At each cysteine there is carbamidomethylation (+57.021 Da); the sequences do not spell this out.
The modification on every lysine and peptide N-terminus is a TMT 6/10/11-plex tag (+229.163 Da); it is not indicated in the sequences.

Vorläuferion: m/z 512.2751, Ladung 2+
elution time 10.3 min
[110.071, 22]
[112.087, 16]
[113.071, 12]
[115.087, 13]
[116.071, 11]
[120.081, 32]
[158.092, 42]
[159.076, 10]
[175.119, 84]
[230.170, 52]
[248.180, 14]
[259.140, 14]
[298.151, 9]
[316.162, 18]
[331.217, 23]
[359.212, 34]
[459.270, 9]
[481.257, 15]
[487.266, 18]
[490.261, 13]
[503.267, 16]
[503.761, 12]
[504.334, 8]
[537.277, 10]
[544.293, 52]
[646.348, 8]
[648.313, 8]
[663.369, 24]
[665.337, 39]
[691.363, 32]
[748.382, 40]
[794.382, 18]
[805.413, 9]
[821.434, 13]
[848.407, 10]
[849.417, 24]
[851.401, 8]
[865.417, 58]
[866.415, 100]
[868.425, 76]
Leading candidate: EQGFGTR
Conf.: confident, 99%
Error: +0.8 ppm; Matched intensity: 56%; Bond coverage: 6 of 6; Observed mass: 1022.536 Da; Residues the ladder does not order: none
Fragment assignments: 175.12 y1+, 537.28 y5+, 665.34 y6+, 359.21 b1+, 487.27 b2+, 544.29 b3+, 691.36 b4+, 748.38 b5+, 158.09 y1-NH3+, 259.14 y2-NH3+, 316.16 y3-NH3+, 648.31 y6-NH3+, 331.22 a1+, 663.37 a4+, 503.27 precursor-H2O++, 503.76 precursor-NH3++, 159.08 int. GT, 112.09 Imm-R-NH3, 120.08 Imm-F, 230.17 whole tag

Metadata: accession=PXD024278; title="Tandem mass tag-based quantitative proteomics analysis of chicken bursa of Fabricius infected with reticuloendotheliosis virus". The sample comes from Gallus gallus. Experimental condition: strain: specific-pathogen-free chicken; material: bursa of Fabricius; fraction: 8. Digest: trypsin. These are HCD spectra acquired on Q Exactive Plus.